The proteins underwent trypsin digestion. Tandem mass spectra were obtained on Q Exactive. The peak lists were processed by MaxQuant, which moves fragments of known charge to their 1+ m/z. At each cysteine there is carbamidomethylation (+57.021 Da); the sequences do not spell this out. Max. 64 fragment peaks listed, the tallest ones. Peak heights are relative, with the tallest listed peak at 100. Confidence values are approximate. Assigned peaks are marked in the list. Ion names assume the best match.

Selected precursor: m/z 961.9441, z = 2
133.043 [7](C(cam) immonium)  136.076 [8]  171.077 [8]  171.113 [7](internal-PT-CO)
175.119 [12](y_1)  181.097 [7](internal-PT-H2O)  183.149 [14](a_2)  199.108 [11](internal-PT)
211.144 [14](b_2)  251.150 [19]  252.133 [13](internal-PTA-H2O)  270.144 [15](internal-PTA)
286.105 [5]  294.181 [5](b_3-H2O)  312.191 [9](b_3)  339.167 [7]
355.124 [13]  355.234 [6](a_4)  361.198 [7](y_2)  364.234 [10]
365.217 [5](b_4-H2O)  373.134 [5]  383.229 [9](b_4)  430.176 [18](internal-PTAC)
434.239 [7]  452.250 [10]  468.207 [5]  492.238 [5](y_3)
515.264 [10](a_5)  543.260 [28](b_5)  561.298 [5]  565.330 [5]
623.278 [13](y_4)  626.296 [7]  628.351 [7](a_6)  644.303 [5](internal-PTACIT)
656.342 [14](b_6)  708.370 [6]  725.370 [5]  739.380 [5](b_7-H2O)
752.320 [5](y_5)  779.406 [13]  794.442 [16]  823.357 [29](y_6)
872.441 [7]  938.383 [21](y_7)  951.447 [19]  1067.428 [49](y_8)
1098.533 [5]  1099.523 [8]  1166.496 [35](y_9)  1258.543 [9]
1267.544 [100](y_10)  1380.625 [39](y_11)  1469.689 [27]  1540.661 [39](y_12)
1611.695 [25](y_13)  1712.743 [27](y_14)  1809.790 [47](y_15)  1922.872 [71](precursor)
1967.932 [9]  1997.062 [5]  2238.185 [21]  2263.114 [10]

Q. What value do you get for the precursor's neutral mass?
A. 1921.874 Da, found by subtracting 1.00728 from the m/z and multiplying the difference by 2.

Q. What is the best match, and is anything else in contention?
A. IPTACITVEDAEMMWR
ID confidence: 0.99

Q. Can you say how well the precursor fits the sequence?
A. The m/z calculates to 961.9441, so the error is 0.0 ppm.

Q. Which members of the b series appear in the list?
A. b2, b3, b4, b5 and b6.

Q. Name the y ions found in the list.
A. y1, y2, y3, y4, y5, y6, y7, y8, y9, y10, y11, y12, y13, y14 and y15.